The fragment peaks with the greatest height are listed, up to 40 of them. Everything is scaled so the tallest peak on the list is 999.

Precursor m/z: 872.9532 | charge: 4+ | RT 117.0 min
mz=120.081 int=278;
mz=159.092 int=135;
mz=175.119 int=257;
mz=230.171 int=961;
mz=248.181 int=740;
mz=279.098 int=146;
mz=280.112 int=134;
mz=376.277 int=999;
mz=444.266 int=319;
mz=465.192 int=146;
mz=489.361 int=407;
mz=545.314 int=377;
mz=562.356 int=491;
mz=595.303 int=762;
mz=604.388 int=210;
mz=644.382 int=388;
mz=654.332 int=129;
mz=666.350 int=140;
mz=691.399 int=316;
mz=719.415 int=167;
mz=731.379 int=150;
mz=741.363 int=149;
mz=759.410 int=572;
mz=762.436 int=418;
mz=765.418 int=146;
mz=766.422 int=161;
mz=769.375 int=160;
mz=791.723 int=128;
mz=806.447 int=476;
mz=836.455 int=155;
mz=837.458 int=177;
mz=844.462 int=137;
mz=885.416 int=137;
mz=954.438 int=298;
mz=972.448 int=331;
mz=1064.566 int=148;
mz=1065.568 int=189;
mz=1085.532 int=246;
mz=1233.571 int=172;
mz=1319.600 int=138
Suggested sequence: (tmt)-SYSSSSGSLM(ox)PSLENLDLSQVAAISN(deam)DLK(tmt) (medium, 70%); else (tmt)-SYSSSSGSLMP(ox)SLENLDLSQVAAISN(deam)DLK(tmt) (very low, 20%)
The peaks do not settle the modification site.
Fragment matches for the first candidate:
mz=120.081 int=278 ?;
mz=159.092 int=135 ?;
mz=175.119 int=257 ?;
mz=230.171 int=961 whole tag;
mz=248.181 int=740 ?;
mz=279.098 int=146 ?;
mz=280.112 int=134 ?;
mz=376.277 int=999 y1;
mz=444.266 int=319 ?;
mz=465.192 int=146 ?;
mz=489.361 int=407 y2;
mz=545.314 int=377 ?;
mz=562.356 int=491 ?;
mz=595.303 int=762 ?;
mz=604.388 int=210 y3;
mz=644.382 int=388 ?;
mz=654.332 int=129 b4;
mz=666.350 int=140 ?;
mz=691.399 int=316 ?;
mz=719.415 int=167 y4;
mz=731.379 int=150 y26^4;
mz=741.363 int=149 b5;
mz=759.410 int=572 ?;
mz=762.436 int=418 ?;
mz=765.418 int=146 ?;
mz=766.422 int=161 ?;
mz=769.375 int=160 ?;
mz=791.723 int=128 ?;
mz=806.447 int=476 y5;
mz=836.455 int=155 ?;
mz=837.458 int=177 ?;
mz=844.462 int=137 ?;
mz=885.416 int=137 b7;
mz=954.438 int=298 b8-H2O;
mz=972.448 int=331 b8;
mz=1064.566 int=148 ?;
mz=1065.568 int=189 ?;
mz=1085.532 int=246 b9;
mz=1233.571 int=172 ?;
mz=1319.600 int=138 ?

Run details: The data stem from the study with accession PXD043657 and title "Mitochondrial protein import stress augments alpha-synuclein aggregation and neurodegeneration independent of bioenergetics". The sample derives from Mus musculus. Sample conditions: material: spinal cord, Triton X-100 insoluble fraction; extract: 0.5% Triton X-100 insoluble fraction. Enzymatic digestion was performed using trypsin. Acquisition was done on Orbitrap Fusion Lumos.